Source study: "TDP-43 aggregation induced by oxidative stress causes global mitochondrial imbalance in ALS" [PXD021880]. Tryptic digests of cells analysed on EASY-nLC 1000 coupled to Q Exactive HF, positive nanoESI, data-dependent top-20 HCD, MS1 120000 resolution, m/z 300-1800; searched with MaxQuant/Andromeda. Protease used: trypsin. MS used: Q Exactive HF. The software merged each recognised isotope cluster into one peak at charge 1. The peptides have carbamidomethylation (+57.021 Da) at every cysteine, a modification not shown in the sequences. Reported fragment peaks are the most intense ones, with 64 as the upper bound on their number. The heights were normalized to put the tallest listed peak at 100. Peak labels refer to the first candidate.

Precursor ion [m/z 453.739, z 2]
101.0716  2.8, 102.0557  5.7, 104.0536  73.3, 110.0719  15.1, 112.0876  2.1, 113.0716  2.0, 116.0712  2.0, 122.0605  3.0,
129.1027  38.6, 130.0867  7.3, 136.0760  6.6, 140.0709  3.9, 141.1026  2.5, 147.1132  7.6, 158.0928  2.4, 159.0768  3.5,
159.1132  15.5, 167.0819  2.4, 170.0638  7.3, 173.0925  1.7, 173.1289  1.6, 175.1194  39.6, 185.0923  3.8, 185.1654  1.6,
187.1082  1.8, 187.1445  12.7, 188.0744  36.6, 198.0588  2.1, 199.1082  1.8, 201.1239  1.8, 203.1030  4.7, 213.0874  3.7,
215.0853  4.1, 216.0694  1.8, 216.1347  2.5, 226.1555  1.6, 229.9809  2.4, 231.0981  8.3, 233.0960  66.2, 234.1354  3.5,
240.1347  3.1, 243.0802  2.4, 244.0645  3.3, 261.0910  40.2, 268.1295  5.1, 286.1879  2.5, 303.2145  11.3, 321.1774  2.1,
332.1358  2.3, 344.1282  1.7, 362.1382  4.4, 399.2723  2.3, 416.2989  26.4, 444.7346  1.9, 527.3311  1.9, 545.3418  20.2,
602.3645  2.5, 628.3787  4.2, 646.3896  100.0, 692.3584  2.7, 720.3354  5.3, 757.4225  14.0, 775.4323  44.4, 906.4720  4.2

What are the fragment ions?
646.3896 y5
104.0536 imm(M)
233.0960 a2
775.4323 y6
261.0910 b2
175.1194 y1
416.2989 y3
545.3418 y4
757.4225 y6-H2O
303.2145 y2
231.0981 internal ET
102.0557 imm(E)
203.1030 internal ET-CO
362.1382 b3
628.3787 y5-H2O
906.4720 p
213.0874 internal ET-H2O
286.1879 y2-NH3
158.0928 y1-NH3
243.0802 b2-H2O
399.2723 y3-NH3
112.0876 imm(R-NH3)
527.3311 y4-H2O
444.7346 p-H2O(2+)
344.1282 b3-H2O

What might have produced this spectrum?
METEIKR (confidence 0.99)

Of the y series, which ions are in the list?
y1, y2, y3, y4, y5 and y6.

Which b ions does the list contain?
b2 and b3.